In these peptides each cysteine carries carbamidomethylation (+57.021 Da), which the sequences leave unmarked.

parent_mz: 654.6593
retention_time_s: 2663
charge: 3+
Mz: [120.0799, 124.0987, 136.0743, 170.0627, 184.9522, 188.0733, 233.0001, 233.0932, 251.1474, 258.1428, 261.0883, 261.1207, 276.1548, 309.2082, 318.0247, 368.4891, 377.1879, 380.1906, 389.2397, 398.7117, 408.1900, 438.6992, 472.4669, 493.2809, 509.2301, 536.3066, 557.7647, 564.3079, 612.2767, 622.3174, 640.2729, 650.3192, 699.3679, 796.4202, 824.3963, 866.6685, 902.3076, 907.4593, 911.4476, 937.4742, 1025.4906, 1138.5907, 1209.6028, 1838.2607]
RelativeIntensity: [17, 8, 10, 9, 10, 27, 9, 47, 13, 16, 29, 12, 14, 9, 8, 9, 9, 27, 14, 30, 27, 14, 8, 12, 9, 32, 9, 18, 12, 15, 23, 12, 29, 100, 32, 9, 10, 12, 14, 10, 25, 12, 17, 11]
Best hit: MELEHIALNDPYFIEK (99%)
Modifications: none | Elemental formula: C90H136N20O27S | Backbone bonds with an ion: 11 of 15 | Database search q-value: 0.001 | Specificity: one end was not made by the enzyme
Annotated peaks: 276.15 = y2; 389.24 = y3; 536.31 = y4; 699.37 = y5; 796.42 = y6; 398.71 = y6^2; 911.45 = y7; 1025.49 = y8; 1138.59 = y9; 1209.60 = y10; 261.09 = b2; 640.27 = b5; 377.19 = b6^2; 824.40 = b7; 937.47 = b8; 258.14 = y2-H2O; 907.46 = y15-NH3^2; 233.09 = a2; 612.28 = a5; 251.15 = internal HI; 261.12 = internal PY; 380.19 = internal LEH; 408.19 = internal PYF; 509.23 = internal ELEH; 650.32 = internal PYFIE; 120.08 = immonium F; 136.07 = immonium Y

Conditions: Digestion protease: trypsin. Spectra from Orbitrap Exploris 480, fragmentation method HCD.